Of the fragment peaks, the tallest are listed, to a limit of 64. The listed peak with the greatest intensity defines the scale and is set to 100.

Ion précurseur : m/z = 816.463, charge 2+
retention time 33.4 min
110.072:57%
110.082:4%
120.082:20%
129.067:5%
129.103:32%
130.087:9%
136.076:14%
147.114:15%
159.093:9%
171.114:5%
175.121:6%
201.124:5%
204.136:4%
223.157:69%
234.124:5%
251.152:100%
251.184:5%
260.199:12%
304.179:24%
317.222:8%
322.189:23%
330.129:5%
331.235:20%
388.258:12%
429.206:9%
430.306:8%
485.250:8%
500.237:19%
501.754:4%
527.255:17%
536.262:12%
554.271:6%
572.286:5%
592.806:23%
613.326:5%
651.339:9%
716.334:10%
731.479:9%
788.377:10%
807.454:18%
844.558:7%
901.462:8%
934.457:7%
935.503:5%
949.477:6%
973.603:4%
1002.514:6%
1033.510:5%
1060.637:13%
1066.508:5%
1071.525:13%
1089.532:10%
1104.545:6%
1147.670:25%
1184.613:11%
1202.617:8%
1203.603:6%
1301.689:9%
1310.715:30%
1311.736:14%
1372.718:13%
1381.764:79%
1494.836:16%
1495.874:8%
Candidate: HLAYSSELTSLVALK
Posterior probability: 0.99
Molecular formula: C74H122N18O23 | Matched intensity: 78% | Backbone bonds with an ion: 14 of 14 | Residues whose order the peaks leave open: none
Matched peaks:
ion	m/z
y1+	147.11
y2+	260.20
y3+	331.24
y4+	430.31
y7+	731.48
y8+	844.56
y9+	973.60
y10+	1060.64
y11+	1147.67
y12+	1310.72
y13+	1381.76
y14+	1494.84
b2+	251.15
b3+	322.19
b4+	485.25
b5+	572.29
b7+	788.38
b8+	901.46
b9+	1002.51
b9++	501.75
b10+	1089.53
b11+	1202.62
b12+	1301.69
b12++	651.34
b13+	1372.72
y1-H2O+	129.10
y1-NH3+	130.09
b3-H2O+	304.18
b5-H2O+	554.27
b10-H2O+	1071.53
b10-H2O++	536.26
b11-H2O+	1184.61
b11-H2O++	592.81
a2+	223.16
precursor-H2O++	807.45
VA internal	171.11
SL internal	201.12
immonium H	110.07
immonium Y	136.08

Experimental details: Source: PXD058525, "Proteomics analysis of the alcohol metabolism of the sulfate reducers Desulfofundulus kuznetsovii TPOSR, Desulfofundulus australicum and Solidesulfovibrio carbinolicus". Recorded for this sample: material: cells; genotype: wild type; treatment: electron donor: methanol; dose: 20 mM; medium: sulfate basal medium with cobalt and vitamin B12; time: mid-exponential phase. Cleaved with trypsin. Fragment spectra were generated by HCD and measured on Orbitrap Exploris 480.